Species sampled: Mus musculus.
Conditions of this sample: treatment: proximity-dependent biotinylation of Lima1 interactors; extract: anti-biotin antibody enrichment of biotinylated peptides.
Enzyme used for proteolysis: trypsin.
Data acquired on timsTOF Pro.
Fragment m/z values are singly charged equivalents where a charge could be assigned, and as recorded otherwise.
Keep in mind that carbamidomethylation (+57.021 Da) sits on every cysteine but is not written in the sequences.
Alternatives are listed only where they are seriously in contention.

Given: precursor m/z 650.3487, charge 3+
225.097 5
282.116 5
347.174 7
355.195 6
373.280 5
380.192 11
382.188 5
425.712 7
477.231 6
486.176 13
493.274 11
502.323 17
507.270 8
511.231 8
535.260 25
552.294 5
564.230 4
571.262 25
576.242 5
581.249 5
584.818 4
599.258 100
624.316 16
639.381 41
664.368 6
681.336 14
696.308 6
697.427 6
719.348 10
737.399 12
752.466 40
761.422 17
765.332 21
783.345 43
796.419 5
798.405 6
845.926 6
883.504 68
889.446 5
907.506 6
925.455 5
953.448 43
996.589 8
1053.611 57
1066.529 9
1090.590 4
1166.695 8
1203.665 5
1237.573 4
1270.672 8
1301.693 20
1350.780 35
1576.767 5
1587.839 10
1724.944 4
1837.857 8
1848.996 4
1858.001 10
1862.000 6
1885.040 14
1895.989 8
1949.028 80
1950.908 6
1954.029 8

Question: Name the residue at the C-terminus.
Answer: K (lysine).

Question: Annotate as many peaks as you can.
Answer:
ion	m/z
y3 +LIK	373.280
y4 +E	502.323
y5 +H	639.381
y6 +L	752.466
y7 +M	883.504
y8 +I	996.589
y9 +G	1053.611
y10 +I	1166.695
y12 +PS	1350.780
y16	1724.944
y17 +H	1862.000
b2 +SH	225.097
b3 +G	282.116
b5 +M(ox)G	486.176
b6 +I	599.258
b7 +P	696.308
b8 +S	783.345
b10 +IG	953.448
b10^2	477.231
b11 +I	1066.529
b15	1576.767
b6-CH4SO	535.260
b6-H2O	581.249
b8-CH4SO	719.348
b8-H2O	765.332
b10-CH4SO	889.446
a6	571.262
a10	925.455
prec	1949.028
internal GIPS	355.195
internal LHE	380.192
internal MLH	382.188
internal LHEL	493.274
internal MLHE	511.231

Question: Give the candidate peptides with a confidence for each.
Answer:
  SHGM(ox)GIPSIGIMLHELIK (confidence 99%)

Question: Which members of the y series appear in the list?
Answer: y3, y4, y5, y6, y7, y8, y9, y10, y12, y16 and y17.

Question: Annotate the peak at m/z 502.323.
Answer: The peak at m/z 502.323 is assigned to y4, which represents the last 4 residues (ELIK), charge 1+.

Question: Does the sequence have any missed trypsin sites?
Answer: No.

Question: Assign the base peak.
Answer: The ion at m/z 599.258 is b6, corresponding to the first 6 residues (SHGMGI), charge 1+.